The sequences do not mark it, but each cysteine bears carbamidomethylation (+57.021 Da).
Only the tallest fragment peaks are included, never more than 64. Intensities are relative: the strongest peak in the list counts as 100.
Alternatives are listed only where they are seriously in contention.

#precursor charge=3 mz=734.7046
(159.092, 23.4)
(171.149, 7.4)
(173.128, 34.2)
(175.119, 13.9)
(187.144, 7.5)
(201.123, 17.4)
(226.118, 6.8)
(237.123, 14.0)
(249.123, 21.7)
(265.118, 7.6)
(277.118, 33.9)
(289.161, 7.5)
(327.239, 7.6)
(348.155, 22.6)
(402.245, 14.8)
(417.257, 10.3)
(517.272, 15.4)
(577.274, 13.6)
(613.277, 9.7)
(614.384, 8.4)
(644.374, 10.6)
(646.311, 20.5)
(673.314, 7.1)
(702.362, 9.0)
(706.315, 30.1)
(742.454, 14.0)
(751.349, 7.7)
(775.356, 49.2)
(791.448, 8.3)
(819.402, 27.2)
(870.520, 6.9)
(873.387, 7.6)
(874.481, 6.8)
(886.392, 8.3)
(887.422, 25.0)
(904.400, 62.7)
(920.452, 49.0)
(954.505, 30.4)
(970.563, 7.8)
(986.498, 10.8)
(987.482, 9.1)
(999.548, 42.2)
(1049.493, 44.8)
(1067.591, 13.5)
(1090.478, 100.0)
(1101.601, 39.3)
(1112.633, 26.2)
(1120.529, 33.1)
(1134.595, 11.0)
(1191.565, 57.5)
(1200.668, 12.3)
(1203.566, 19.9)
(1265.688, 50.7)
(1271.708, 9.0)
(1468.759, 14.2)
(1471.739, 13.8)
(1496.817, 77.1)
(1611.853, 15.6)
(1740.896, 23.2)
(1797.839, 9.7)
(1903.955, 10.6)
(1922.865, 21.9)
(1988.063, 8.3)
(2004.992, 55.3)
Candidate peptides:
  KVVSSLQQEIWEEEDLNR (prob. 0.99)
Modified residues: none
Precursor mass error: -2.0 ppm
Intensity explained: 30%
Cleavages seen: 11 of 17
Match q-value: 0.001
Organism: Homo sapiens
Precursor neutral mass: 2201.092 Da
Peptide ends: one end was not made by the enzyme
Residues the ladder does not order: K1-V3, S4-L6, Q7-E9
Peaks accounted for:
159.092,imm. W
175.119,y1+
289.161,y2+
327.239,b3+
402.245,y3+
517.272,y4+
614.384,b6+
646.311,y5+
775.356,y6+
886.392,y7-H2O+
904.400,y7+
999.548,b9+
1090.478,y8+
1112.633,b10+
1203.566,y9+

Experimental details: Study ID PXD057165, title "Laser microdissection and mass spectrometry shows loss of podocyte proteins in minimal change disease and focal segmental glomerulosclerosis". Sample species: Homo sapiens. Conditions of this sample: material: kidney glomeruli (laser-microdissected, FFPE biopsy); clinical group: membranous nephropathy. The protease here was trypsin. Note that the instrument was Q Exactive.